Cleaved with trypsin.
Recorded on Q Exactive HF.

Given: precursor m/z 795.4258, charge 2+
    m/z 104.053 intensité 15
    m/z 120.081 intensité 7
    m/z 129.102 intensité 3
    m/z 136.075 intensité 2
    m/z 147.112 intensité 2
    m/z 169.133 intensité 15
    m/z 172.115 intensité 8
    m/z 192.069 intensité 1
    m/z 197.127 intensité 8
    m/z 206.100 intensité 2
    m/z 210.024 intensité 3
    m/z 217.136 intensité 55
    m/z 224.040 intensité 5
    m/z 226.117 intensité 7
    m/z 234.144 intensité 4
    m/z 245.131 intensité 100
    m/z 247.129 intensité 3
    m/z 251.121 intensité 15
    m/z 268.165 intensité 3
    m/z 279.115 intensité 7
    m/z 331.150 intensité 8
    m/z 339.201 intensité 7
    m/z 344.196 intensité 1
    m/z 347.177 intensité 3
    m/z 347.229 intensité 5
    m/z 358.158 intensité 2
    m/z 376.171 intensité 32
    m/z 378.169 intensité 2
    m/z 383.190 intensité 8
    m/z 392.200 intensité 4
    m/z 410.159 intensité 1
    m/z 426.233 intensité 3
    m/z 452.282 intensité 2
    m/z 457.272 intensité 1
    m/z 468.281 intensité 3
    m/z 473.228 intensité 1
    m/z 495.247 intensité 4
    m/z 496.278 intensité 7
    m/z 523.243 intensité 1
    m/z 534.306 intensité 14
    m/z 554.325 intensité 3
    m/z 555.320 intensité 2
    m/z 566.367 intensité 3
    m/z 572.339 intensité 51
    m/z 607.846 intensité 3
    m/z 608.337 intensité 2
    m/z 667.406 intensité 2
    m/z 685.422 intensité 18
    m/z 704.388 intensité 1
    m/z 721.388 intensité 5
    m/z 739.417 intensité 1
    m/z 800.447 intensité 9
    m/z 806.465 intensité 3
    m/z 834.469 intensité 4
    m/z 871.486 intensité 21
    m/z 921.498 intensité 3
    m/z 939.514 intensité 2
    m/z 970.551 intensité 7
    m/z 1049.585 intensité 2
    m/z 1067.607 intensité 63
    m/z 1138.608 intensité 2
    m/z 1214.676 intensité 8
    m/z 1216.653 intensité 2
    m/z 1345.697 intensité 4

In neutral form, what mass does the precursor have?
Multiplying (m/z − 1.00728) by 2 gives a neutral mass of 1588.837 Da.

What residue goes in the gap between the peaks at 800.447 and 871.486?
They sit 71.039 apart, and that matches alanine (A) (residue mass 71.037).

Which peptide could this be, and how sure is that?
MLMFPVADLPQLSK [99%]

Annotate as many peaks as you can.
Imm-M	104.053
Imm-F	120.081
y1-H2O	129.102
y1	147.112
internal-PV-CO	169.133
internal-PV	197.127
a2	217.136
internal-PQ	226.117
y2	234.144
b2	245.131
internal-MF-CO	251.121
internal-PVA	268.165
internal-MF	279.115
internal-LPQ	339.201
internal-FPV	344.196
y3	347.229
b3-H2O	358.158
b3	376.171
internal-PVAD	383.190
internal-LMF	392.200
internal-PQLS	426.233
internal-LPQL	452.282
y4-H2O	457.272
a4	495.247
internal-PVADL	496.278
b4	523.243
y10^2	534.306
y5-H2O	554.325
y5	572.339
y11^2	607.846
y6-H2O	667.406
y6	685.422
y13-NH3^2	721.388
y7	800.447
y8	871.486
y9	970.551
y10-H2O	1049.585
y10	1067.607
y11	1214.676

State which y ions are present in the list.
y1, y2, y3, y5, y6, y7, y8, y9, y10 and y11.

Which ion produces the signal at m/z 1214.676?
Peak m/z 1214.676 -> y11: the last 11 residues (FPVADLPQLSK), charge 1+.